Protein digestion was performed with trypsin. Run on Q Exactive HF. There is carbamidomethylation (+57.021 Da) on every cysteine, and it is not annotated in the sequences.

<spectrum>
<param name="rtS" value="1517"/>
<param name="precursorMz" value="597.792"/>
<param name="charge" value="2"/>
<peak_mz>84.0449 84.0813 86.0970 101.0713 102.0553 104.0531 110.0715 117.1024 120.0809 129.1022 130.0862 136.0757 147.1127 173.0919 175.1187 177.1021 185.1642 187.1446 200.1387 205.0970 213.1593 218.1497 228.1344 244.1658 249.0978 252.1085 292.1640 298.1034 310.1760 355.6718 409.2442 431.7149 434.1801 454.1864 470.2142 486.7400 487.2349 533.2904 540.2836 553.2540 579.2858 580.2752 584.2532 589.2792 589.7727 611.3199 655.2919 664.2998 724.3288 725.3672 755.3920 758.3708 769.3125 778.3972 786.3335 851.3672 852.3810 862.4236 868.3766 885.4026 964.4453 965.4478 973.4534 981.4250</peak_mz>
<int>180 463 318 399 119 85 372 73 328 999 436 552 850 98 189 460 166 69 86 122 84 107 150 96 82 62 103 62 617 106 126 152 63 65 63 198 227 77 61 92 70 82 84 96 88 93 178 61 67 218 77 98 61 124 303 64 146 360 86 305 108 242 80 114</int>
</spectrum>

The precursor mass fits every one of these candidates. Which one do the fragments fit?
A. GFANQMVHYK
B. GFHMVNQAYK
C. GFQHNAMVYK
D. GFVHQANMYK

The peptide is GFQHNAMVYK (C). Matched b and y ions per candidate: 4 for A, 4 for B, 14 for C and 4 for D.

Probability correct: 0.99
Fragment annotation: 84.04: imm(Q-NH3), 84.08: imm(K-NH3), 101.07: imm(Q), 104.05: imm(M), 110.07: imm(H), 120.08: imm(F), 129.10: y1-H2O+, 130.09: y1-NH3+, 136.08: imm(Y), 147.11: y1+, 177.10: a2+, 205.10: b2+, 252.11: internal HN, 292.16: y2-H2O+, 310.18: y2+, 409.24: y3+, 431.71: y7++, 454.19: internal HNAM, 470.21: b4+, 487.23: y8-NH3++, 540.28: y4+, 584.25: b5+, 589.28: prec-NH3++, 611.32: y5+, 655.29: b6+, 725.37: y6+, 769.31: b7-NH3+, 786.33: b7+, 862.42: y7+, 868.38: b8-NH3+, 885.40: b8+, 973.45: y8-NH3+